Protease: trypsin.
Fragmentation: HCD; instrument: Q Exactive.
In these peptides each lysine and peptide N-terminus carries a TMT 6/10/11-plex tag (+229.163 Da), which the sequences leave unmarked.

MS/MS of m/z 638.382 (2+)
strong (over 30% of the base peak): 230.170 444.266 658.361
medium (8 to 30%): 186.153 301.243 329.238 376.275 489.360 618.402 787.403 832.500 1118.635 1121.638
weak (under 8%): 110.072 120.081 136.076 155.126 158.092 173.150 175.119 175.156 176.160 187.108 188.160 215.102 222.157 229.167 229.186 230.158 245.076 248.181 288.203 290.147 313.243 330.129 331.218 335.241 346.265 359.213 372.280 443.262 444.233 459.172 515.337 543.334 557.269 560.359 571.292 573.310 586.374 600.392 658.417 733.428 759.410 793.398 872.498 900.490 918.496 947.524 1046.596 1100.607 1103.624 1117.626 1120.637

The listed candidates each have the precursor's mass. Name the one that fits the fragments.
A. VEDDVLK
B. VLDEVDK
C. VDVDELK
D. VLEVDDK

C

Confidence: 0.99
Peak annotations: y1+ (376.275), y2+ (489.360), y3+ (618.402), y4+ (733.428), y5+ (832.500), y6+ (947.524), b1+ (329.238), b2+ (444.266), b3+ (543.334), b4+ (658.361), b5+ (787.403), b6+ (900.490), y3-H2O+ (600.392), a1+ (301.243), a3+ (515.337), a5+ (759.410), a6+ (872.498), DV-CO internal (187.108), DV internal (215.102), DE internal (245.076), DVD internal (330.129), DVDE internal (459.172), tag ion (230.170)